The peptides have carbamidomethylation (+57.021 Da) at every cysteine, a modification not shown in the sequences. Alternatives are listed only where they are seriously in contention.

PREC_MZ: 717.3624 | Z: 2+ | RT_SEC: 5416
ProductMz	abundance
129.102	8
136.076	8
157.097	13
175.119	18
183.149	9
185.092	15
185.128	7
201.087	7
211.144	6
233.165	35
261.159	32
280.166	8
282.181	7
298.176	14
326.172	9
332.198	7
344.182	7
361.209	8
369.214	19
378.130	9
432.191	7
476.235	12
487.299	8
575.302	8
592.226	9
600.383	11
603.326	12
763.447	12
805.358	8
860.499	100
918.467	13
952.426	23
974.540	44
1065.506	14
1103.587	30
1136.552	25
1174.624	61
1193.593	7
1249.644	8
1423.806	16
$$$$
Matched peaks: 129.102 y1-H2O | 157.097 a2 | 185.092 b2 | 280.166 b3-H2O | 282.181 PIA internal | 298.176 b3 | 344.182 y3-NH3 | 361.209 y3 | 369.214 b4 | 378.130 FDD internal | 476.235 y4 | 575.302 y5 | 805.358 y7 | 952.426 y8 | 1065.506 y9 | 1136.552 y10
First choice: SPIAIFDDVDVDK
P(correct): 99%
Formula: C64H100N14O23; Mass error: +1.2 ppm; Bond coverage: 8 of 12; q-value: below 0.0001; Source protein: Aldehyde dehydrogenase domain-containing protein (g.25800, A0A1B6FFT3); Precursor neutral mass: 1432.710 Da; Residues whose order the peaks leave open: S1-P2, V11-K13
Probably co-isolated: FLAENPYLQALR [z=2] - 175.119 y1 | 261.159 b2 | 332.198 b3 | 487.299 y4 | 600.383 y5 | 763.447 y6 | 860.499 y7 | 974.540 y8 | 1103.587 y9 | 1174.624 y10

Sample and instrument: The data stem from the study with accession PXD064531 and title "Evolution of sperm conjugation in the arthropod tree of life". The sample: organism: Cuerna striata; material: spermatostyles (pooled from several males); extract: SDS-PAGE gel slice, in-gel tryptic digest; fraction: gel slice 4. Enzyme: trypsin. For these measurements the instrument was Orbitrap Fusion Lumos.